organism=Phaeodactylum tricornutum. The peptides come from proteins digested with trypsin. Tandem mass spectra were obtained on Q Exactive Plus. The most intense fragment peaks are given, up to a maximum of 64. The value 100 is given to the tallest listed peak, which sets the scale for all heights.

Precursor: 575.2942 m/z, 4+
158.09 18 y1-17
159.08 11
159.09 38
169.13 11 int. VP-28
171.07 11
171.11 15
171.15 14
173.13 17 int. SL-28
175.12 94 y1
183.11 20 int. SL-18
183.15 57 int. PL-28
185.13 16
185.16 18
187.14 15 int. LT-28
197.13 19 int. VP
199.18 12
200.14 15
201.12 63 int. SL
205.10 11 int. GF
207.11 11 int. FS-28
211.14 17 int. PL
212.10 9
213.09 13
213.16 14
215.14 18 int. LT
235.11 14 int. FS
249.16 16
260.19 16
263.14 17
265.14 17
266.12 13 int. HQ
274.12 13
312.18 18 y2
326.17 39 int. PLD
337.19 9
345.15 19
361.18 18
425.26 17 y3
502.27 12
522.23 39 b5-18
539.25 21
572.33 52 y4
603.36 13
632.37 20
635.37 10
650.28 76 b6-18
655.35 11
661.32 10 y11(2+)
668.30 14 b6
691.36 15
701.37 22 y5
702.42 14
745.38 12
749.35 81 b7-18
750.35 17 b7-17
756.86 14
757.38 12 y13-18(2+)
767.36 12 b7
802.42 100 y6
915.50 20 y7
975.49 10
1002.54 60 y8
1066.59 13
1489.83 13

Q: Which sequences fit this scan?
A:
  ESSVHQVPLDGFSLTEFLHR (prob. 99%)

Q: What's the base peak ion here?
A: Ion y6 is the peak at m/z 802.42: the last 6 residues (TEFLHR), charge 1+.

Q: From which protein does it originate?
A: Clu domain-containing protein (PHATRDRAFT_43732, B7FT97), residues 958 to 977.